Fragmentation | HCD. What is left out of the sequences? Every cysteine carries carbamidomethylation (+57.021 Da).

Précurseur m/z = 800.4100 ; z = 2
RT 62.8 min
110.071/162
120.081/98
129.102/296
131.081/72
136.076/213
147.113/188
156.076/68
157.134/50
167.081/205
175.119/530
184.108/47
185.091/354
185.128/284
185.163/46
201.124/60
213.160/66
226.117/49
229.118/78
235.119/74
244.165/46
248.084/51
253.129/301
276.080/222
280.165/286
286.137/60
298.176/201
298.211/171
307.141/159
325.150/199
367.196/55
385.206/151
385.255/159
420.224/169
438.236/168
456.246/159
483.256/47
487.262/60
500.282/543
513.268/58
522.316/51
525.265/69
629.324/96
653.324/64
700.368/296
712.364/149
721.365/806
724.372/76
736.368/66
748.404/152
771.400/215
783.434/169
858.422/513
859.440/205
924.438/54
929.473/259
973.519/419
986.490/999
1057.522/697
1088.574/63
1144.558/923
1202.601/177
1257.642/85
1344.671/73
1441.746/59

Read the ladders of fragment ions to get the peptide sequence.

Converting the precursor at m/z 800.4100 (2+) to neutral mass gives 1598.805 Da.

In the y series, reading runs from the C-terminus and begins at water plus a proton (19.018):
y1 175.119: +156.101 = R
y 500.282: +325.163 = an unread stretch
y 629.324: +129.042 = E
y 700.368: +71.044 = A
y 771.400: +71.032 = A
y 858.422: +87.022 = S
y 929.473: +71.051 = A
y 986.490: +57.017 = G
y 1057.522: +71.032 = A
y 1144.558: +87.036 = S
y 1257.642: +113.084 = L/I
y 1344.671: +87.029 = S
MH+ - last y ion: 255.14 = an unread stretch

So far the sequence reads [255.14]SLSAGASAAE[325.163]R, with masses in place of the unread parts. L stands for leucine or isoleucine, which have the same mass.

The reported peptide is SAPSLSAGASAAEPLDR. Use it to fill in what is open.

SAP accounts for the 255.14 gap (calc. 255.122).
PLD accounts for the 325.163 gap (calc. 325.164).
The peptide's calculated mass is 1598.790 Da.

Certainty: fairly high, 90%
Assignments:
131.081  a(2)
167.081  int PS-18
175.119  y(1)
185.091  int PS
201.124  int SL
229.118  int LD
280.165  int PSL-18
298.176  int PSL
325.150  b(4)-18
385.206  int PSLS
438.236  b(5)-18
456.246  b(5)
483.256  y(4)-17
500.282  y(4)
513.268  int PSLSAG
525.265  b(6)-18
629.324  y(5)
653.324  b(8)-18
700.368  y(6)
712.364  y(15)-18(2+)
721.365  y(15)(2+)
724.372  b(9)-18
771.400  y(7)
858.422  y(8)
929.473  y(9)
986.490  y(10)
1057.522  y(11)
1144.558  y(12)
1257.642  y(13)
1344.671  y(14)